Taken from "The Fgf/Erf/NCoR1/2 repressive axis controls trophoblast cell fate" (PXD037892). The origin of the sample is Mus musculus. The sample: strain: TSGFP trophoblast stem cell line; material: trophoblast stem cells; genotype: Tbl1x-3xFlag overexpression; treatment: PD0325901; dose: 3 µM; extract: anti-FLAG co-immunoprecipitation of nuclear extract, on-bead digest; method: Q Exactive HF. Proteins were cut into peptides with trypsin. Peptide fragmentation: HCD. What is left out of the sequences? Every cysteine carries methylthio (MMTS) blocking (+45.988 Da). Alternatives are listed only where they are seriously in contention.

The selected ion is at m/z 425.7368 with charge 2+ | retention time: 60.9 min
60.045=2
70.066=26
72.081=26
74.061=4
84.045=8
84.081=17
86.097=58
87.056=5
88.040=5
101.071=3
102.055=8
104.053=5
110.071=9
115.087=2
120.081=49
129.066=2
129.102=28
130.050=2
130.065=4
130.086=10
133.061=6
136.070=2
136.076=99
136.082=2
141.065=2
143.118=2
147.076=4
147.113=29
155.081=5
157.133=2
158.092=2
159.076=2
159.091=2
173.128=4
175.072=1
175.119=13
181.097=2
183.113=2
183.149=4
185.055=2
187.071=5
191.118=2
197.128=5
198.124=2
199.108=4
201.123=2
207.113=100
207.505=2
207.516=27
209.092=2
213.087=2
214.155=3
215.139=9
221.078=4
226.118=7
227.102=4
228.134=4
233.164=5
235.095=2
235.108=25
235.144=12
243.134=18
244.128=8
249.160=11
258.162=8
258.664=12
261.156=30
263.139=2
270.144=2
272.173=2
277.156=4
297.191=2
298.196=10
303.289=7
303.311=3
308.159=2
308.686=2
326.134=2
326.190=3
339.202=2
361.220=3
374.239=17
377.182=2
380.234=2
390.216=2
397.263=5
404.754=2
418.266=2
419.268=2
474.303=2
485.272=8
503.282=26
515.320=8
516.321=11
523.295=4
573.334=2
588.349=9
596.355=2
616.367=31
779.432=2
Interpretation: AYIEINK
ID confidence: 0.50
Other candidates: AYLEINK (0.50)
Observed mass: 849.459 Da
Peak labels (first sequence): immonium E-H2O 84.045 | immonium K-NH3 84.081 | immonium L/I 86.097 | immonium N 87.056 | immonium E 102.055 | y1-H2O 129.102 | y1-NH3 130.086 | immonium Y 136.076 | y1 147.113 | a2 207.113 | internal IE-CO 215.139 | internal IN 228.134 | b2 235.108 | internal IE 243.134 | y2-NH3 244.128 | internal YI-CO 249.160 | y2 261.156 | internal YI 277.156 | y5 2+ 308.686 | y3 374.239 | y6 2+ 390.216 | y4-H2O 485.272 | y4 503.282 | y5 616.367 | y6 779.432